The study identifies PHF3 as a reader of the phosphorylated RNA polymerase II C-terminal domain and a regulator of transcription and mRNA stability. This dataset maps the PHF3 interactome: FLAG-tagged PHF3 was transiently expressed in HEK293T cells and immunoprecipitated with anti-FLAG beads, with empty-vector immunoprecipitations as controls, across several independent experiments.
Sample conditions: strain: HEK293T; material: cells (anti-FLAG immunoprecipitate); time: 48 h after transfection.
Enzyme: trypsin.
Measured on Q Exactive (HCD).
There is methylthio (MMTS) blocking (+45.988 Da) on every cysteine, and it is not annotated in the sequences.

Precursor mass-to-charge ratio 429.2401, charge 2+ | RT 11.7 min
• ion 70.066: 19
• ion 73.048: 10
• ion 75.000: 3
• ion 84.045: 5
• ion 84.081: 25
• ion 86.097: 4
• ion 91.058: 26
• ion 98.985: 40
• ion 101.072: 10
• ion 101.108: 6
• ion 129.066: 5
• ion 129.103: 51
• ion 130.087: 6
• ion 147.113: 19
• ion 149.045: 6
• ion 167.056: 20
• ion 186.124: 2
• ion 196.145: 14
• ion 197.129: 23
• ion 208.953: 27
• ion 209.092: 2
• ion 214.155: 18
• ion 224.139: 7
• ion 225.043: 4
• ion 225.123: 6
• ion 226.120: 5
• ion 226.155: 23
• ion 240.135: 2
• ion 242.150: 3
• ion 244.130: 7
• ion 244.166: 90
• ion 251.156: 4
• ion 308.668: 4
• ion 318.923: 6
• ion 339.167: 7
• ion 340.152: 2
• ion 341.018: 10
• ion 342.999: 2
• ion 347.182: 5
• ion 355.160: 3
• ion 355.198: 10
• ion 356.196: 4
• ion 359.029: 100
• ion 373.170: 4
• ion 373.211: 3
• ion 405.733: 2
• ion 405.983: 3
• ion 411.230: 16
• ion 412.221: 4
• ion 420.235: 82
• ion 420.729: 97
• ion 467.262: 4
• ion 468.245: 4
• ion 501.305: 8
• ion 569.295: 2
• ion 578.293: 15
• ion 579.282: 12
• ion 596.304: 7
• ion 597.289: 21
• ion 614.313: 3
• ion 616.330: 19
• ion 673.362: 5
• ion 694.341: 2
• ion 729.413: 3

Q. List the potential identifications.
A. QIDKEPK, 0.99

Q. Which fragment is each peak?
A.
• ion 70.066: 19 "imm. P"
• ion 73.048: 10 "?"
• ion 75.000: 3 "?"
• ion 84.045: 5 "imm. E-H2O"
• ion 84.081: 25 "imm. K-NH3"
• ion 86.097: 4 "imm. L/I"
• ion 91.058: 26 "?"
• ion 98.985: 40 "?"
• ion 101.072: 10 "a(1)"
• ion 101.108: 6 "imm. K"
• ion 129.066: 5 "?"
• ion 129.103: 51 "y(1)-H2O"
• ion 130.087: 6 "y(1)-NH3"
• ion 147.113: 19 "y(1)"
• ion 149.045: 6 "?"
• ion 167.056: 20 "?"
• ion 186.124: 2 "?"
• ion 196.145: 14 "?"
• ion 197.129: 23 "?"
• ion 208.953: 27 "?"
• ion 209.092: 2 "?"
• ion 214.155: 18 "a(2)"
• ion 224.139: 7 "b(2)-H2O"
• ion 225.043: 4 "?"
• ion 225.123: 6 "b(2)-NH3"
• ion 226.120: 5 "?"
• ion 226.155: 23 "y(2)-H2O"
• ion 240.135: 2 "?"
• ion 242.150: 3 "b(2)"
• ion 244.130: 7 "internal-DK"
• ion 244.166: 90 "y(2)"
• ion 251.156: 4 "y(4)^2+"
• ion 308.668: 4 "y(5)^2+"
• ion 318.923: 6 "?"
• ion 339.167: 7 "b(3)-H2O"
• ion 340.152: 2 "b(3)-NH3"
• ion 341.018: 10 "?"
• ion 342.999: 2 "?"
• ion 347.182: 5 "b(6)-H2O^2+"
• ion 355.160: 3 "internal-DKE-H2O"
• ion 355.198: 10 "y(3)-H2O"
• ion 356.196: 4 "?"
• ion 359.029: 100 "?"
• ion 373.170: 4 "internal-DKE"
• ion 373.211: 3 "y(3)"
• ion 405.733: 2 "?"
• ion 405.983: 3 "?"
• ion 411.230: 16 "?"
• ion 412.221: 4 "?"
• ion 420.235: 82 "precursor-H2O^2+"
• ion 420.729: 97 "precursor-NH3^2+"
• ion 467.262: 4 "b(4)-H2O"
• ion 468.245: 4 "b(4)-NH3"
• ion 501.305: 8 "y(4)"
• ion 569.295: 2 "?"
• ion 578.293: 15 "?"
• ion 579.282: 12 "?"
• ion 596.304: 7 "b(5)-H2O"
• ion 597.289: 21 "b(5)-NH3"
• ion 614.313: 3 "b(5)"
• ion 616.330: 19 "y(5)"
• ion 673.362: 5 "?"
• ion 694.341: 2 "b(6)-NH3"
• ion 729.413: 3 "y(6)"